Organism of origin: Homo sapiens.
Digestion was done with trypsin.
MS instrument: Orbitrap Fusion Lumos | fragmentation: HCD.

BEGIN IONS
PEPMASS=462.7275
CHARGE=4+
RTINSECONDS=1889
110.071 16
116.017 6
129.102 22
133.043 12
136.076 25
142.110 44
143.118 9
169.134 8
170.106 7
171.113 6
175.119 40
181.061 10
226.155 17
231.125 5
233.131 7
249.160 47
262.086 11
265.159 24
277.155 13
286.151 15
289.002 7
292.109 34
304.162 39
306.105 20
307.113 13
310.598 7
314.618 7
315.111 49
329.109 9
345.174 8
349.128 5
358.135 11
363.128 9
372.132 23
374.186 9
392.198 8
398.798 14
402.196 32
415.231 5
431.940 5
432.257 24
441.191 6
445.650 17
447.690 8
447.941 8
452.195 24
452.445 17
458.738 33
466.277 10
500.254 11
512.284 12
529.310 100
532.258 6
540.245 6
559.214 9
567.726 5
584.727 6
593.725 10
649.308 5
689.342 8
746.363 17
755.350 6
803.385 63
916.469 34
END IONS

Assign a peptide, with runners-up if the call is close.
YIADKHNM[Oxidation]LGGCPKER (prob. 0.98)

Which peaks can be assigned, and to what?
  529.310 y4
  315.111 int. GGCP
  249.160 a2
  175.119 y1
  304.162 y2
  136.076 imm(Y)
  432.257 y3
  265.159 y4²⁺
  746.363 y7
  110.071 imm(H)
  286.151 y2-H2O
  277.155 b2
  512.284 y4-NH3
  345.174 y6²⁺
  689.342 y6
  415.231 y3-NH3

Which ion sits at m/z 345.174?
Peak m/z 345.174 -> y6²⁺: the last 6 residues (GCPKER), charge 2+.

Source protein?
Glutathione S-transferase class-mu 26 kDa isozyme (P08515, Schistosoma japonicum), residues 74 to 89.

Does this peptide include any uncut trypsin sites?
The number of missed sites is 2: after K5 and K14.

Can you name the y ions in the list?
y1, y2, y3, y4, y6 and y7.